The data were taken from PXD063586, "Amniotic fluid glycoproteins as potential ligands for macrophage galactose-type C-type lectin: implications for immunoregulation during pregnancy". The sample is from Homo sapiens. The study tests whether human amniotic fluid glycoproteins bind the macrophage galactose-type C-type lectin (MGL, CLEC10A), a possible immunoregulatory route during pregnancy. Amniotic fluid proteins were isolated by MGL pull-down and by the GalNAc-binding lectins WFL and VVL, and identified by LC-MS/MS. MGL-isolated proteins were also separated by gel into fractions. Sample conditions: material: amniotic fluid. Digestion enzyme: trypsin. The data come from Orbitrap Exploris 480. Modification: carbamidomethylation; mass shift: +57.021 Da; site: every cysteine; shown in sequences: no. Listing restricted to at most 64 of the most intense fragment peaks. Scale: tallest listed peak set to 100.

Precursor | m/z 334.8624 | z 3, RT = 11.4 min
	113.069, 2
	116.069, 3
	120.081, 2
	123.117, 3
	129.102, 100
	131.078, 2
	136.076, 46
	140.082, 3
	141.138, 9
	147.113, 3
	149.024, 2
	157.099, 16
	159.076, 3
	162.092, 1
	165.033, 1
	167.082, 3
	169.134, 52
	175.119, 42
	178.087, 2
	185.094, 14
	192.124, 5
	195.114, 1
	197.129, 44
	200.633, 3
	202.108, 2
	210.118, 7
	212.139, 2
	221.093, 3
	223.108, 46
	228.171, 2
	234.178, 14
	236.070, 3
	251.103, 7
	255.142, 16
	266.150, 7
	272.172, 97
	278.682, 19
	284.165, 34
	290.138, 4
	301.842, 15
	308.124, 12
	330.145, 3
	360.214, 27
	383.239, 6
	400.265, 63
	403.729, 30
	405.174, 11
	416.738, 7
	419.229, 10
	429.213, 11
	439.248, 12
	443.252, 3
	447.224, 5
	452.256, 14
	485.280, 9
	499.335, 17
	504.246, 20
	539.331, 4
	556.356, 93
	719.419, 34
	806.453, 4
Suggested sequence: [Delta:H(2)C(2)]-VASYGVKPR
Reliability: 0.90
Not ruled out: none found
PTMs: an acetaldehyde adduct on the N-terminus; Precursor error: -0.4 ppm; Intensity explained: 82%; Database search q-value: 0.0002; Organism: Homo sapiens; Order not fixed by the main ion series: none
Annotated peaks: {"129.102": "internal GV-CO", "136.076": "immonium Y", "157.099": "internal GV", "159.076": "internal AS", "169.134": "a_2", "175.119": "y_1", "192.124": "y_3-NH3^2", "197.129": "b_2", "221.093": "internal YG", "223.108": "internal SY-CO", "228.171": "internal VK", "251.103": "internal SY", "255.142": "y_2-NH3", "266.150": "b_3-H2O", "272.172": "y_2", "278.682": "y_5^2", "308.124": "internal SYG", "360.214": "y_6^2", "383.239": "y_3-NH3", "400.265": "y_3", "403.729": "y_7^2", "419.229": "a_4", "429.213": "b_4-H2O", "439.248": "y_8^2", "447.224": "b_4", "499.335": "y_4", "504.246": "b_5", "539.331": "y_5-NH3", "556.356": "y_5", "719.419": "y_6", "806.453": "y_7"}